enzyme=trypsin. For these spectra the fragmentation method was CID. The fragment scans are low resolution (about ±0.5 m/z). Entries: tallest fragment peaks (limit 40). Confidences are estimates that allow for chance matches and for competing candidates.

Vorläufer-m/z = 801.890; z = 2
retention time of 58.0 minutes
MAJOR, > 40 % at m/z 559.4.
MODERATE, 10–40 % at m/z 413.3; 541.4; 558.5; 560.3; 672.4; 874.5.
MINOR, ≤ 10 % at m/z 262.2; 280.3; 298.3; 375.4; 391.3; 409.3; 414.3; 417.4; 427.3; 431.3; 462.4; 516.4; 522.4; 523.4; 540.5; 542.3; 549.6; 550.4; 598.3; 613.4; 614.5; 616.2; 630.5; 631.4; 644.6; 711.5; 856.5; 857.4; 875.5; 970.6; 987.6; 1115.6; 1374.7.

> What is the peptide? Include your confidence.
#1 DISGDQIDENVNRK (confident, 99%)

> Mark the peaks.
ion	m/z
y7	874.5
y9^2+	558.5
y9-18^2+	549.6
y5	630.5
y11^2+	644.6
y8	987.6
y7 isotope	875.5
y7-17	857.4
y5-17	613.4
y9	1115.6
y12	1374.7
b6-18	598.3
y8-17	970.6
y3	417.4
y7-18	856.5
b7-18	711.5
b3-18	298.3
y4	516.4

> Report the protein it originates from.
Tetratricopeptide repeat protein (B9G79_14350, A0A1Z3NB19, Bdellovibrio bacteriovorus), residues 483 to 496.

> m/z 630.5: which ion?
The ion y5 gives the peak at m/z 630.5; it corresponds to the last 5 residues (NVNRK), charge 1+.